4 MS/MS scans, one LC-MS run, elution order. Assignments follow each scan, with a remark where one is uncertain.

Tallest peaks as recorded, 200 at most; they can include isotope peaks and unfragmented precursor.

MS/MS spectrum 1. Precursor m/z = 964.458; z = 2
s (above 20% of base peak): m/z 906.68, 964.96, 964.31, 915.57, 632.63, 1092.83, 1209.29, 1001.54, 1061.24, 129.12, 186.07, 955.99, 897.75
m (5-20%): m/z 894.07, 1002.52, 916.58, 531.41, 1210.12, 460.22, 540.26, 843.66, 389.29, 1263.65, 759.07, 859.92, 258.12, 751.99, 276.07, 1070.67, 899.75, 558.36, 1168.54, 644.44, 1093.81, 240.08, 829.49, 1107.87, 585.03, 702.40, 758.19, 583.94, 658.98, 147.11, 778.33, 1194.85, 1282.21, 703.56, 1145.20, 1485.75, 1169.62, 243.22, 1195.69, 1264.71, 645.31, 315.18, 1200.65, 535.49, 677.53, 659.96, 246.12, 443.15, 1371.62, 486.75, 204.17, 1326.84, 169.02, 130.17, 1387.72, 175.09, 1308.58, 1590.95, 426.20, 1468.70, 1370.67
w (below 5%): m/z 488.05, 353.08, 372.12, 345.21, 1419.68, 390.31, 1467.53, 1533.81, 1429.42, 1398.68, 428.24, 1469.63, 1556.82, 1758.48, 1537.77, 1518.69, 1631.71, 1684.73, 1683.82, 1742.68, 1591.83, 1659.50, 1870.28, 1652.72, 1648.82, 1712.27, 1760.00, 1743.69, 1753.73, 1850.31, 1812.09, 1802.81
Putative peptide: GSLGKDTTS[+79.9663]PMELAALEK
Certainty: 0.98
Monoisotopic mass: 1926.9010 Da
Organism: Mus musculus
Identified fragments:
y1-H2O+	129.12
y1+	147.11
b3-H2O+	240.08
b3+	258.12
y2+	276.07
b4+	315.18
y3-NH3+	372.12
y3+	389.29
y3+ isotope	390.31
b5-NH3+	426.20
y4+	460.22
y5+	531.41
b6-H2O+	540.26
b6+	558.36
y10++	585.03
y6+	644.44
b9-H3PO4+	829.49
y16-H3PO4++	843.66
p-H3PO4++	915.57
y9+	1001.54
y9+ isotope	1002.52
y10-H3PO4+	1070.67
y10+	1168.54
y10+ isotope	1169.62
y13-H3PO4+	1387.72
y13-H2O+	1467.53
y13+	1485.75
b17-H3PO4+	1683.82
b17-H3PO4+ isotope	1684.73

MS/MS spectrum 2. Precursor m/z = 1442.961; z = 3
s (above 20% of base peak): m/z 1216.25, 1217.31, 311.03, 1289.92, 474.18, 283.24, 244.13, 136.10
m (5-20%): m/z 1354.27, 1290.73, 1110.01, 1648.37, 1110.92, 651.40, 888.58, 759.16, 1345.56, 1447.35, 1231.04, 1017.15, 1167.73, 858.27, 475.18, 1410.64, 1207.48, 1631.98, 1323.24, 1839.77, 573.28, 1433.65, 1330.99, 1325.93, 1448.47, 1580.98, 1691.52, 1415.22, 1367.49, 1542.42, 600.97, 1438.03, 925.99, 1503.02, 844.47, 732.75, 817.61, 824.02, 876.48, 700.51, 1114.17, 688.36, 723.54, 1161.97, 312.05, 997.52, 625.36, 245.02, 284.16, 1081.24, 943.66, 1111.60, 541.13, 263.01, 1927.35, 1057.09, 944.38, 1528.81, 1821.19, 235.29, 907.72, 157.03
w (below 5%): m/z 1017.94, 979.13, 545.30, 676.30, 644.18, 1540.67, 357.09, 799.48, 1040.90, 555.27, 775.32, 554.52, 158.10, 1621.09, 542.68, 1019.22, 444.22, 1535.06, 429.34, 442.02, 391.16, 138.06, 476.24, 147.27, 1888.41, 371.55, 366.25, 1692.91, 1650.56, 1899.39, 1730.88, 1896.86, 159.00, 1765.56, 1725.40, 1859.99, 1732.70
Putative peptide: YFYVNEQSGESQ[+0.9840]WEFPDGEEEEESQTKEVRDESLPK via the M+1 peak
Certainty: 0.55
Runners-up: YFYVNEQSGESQWEFPDGEEEEESQ[+0.9840]TKEVRDESLPK via the M+1 peak [0.20]; YFYVN[+0.9840]EQSGESQWEFPDGEEEEESQTKEVRDESLPK via the M+1 peak [0.10]
Organism: Mus musculus
Identified fragments (top candidate):
Imm-Y	136.10
y2+	244.13
a2+	283.24
b2+	311.03
y3+	357.09
y4+	444.22
b3+	474.18
b3+ isotope	475.18
y5+ or b4+	573.28
y10++	600.97
y11++	651.40
y6+	688.36
y13++	759.16
y7+	844.47
b7+	944.38
y17++	1017.15
y19++	1110.01
y20++	1167.73
y21++	1216.25
y22++	1289.92
y23-NH3++ or y23-H2O++	1345.56
y23++	1354.27
b12+	1433.65
y24++	1447.35
y28++	1648.37
y29++	1691.52

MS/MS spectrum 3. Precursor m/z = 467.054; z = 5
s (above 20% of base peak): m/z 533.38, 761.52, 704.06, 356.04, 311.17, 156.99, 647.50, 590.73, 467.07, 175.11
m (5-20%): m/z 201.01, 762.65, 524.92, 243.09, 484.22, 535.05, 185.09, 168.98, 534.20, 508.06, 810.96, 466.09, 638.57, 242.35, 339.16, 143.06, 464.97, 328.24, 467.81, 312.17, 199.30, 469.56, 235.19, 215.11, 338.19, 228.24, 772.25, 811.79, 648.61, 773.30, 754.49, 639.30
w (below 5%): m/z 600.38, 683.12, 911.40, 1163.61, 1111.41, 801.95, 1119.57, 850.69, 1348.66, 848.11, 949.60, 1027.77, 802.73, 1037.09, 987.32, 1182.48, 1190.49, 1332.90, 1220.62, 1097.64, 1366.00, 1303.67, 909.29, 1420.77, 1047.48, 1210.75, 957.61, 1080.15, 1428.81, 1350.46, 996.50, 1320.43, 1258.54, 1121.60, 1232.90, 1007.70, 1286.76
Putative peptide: QGGIQLLVDLLDHRMTEVHR via the M+1 peak
Certainty: 0.99
Monoisotopic mass: 2329.2325 Da
Organism: Mus musculus
Identified fragments:
y1-H2O+ or y2++	156.99
b2-NH3+	168.98
y1+	175.11
a3+	215.11
b3+	243.09
a4+	328.24
b4-H2O+	338.19
b4-NH3+	339.16
b4+	356.04
y7++	464.97
y11+++	469.56
b5+	484.22
y12+++	508.06
y8++	533.38
y9++	590.73
y10-H2O++	638.57
y10++	647.50
y11++	704.06
y6-H2O+	754.49
y12++	761.52
y6+	772.25
y13-H2O++	801.95
y13++	810.96
y7-NH3+	911.40
y9-NH3+	1163.61

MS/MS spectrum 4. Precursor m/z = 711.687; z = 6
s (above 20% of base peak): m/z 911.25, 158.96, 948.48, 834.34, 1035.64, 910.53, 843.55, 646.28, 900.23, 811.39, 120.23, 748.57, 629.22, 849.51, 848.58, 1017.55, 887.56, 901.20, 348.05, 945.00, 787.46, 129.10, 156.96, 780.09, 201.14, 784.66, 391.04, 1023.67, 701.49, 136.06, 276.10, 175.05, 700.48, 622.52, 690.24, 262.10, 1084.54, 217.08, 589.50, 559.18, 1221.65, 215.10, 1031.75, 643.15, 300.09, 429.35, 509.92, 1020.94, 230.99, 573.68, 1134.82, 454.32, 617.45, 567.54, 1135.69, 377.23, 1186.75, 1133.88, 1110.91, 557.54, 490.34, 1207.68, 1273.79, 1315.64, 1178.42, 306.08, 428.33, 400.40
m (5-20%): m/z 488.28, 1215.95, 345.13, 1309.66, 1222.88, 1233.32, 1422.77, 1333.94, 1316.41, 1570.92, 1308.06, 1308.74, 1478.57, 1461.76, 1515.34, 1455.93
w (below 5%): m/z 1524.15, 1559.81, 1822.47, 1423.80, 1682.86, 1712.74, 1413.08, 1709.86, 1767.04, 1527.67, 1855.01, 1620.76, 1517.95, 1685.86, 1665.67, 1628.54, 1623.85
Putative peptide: QENQEAVGGFFSQIGELYVVHHLWAYKDLQSREETR via the M+1 peak
Certainty: 0.80
Identified fragments:
Imm-F	120.23
Imm-Y	136.06
Imm-W	158.96
y1+	175.05
y2+	276.10
b7++	400.40
y8++	509.92
y9++	567.54
b5+	629.22
y5+	690.24
b6+	700.48
y12++	748.57
y20+++	848.58
y22+++	910.53
y23+++	948.48
y17++	1084.54
y18++ or y9+	1133.88
b11+	1207.68
y19++	1215.95
b13+	1422.77
b13+ isotope	1423.80

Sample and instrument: The biological material was derived from Mus musculus. Sample details: strain: Swiss; material: brain synaptic membrane fraction; time: postnatal day 15. The peptides result from digestion with trypsin. Run on Orbitrap Fusion, fragmented with HCD. MS2 resolution: low (0.5 m/z tolerance).